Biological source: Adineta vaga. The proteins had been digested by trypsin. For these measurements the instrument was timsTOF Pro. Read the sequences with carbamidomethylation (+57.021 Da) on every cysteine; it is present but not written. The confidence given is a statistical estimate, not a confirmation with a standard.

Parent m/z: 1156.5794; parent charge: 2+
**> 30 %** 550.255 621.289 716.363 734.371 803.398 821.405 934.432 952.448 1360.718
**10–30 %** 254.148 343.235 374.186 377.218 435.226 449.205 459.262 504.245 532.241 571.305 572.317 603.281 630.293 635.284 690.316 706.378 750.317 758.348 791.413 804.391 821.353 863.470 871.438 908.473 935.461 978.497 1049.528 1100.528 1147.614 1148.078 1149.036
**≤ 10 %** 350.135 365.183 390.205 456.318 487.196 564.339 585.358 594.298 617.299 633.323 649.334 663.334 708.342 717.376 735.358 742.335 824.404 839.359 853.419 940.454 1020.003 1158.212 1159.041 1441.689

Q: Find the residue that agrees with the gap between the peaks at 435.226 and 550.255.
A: Gap 115.029: aspartate (D), residue mass 115.027.

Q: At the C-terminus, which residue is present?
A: Lysine (K).

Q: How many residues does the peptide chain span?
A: 21 residues long.

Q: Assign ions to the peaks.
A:
343.235	y3+ +PVK
456.318	y4+ +L
585.358	y5+ +E
863.470	y7+ +MF
978.497	y8+ +D
1049.528	y9+ +A
1360.718	y12+ +PTL
435.226	b4+
550.255	b5+ +D
621.289	b6+ +A
734.371	b7+ +I
821.405	b8+ +S
952.448	b9+ +M
254.148	b3-H2O+
532.241	b5-H2O+
603.281	b6-H2O+
716.363	b7-H2O+
803.398	b8-H2O+
934.432	b9-H2O+
706.378	a7+
1148.078	p-NH3++
350.135	internal YDA
390.205	internal FEL
449.205	internal VYDA

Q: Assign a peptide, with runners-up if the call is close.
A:
1) ATVYDAISMPTLADMFELPVK, 0.99

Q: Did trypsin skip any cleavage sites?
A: None were missed.

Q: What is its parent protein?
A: Eukaryotic translation initiation factor 3 subunit C (EDS130_LOCUS20946, A0A814QG31, Adineta ricciae), residues 814 to 834; number of other genes with the same peptide: 5.

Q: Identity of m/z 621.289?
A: Assignment for m/z 621.289: b6+, i.e. the first 6 residues (ATVYDA), charge 1+.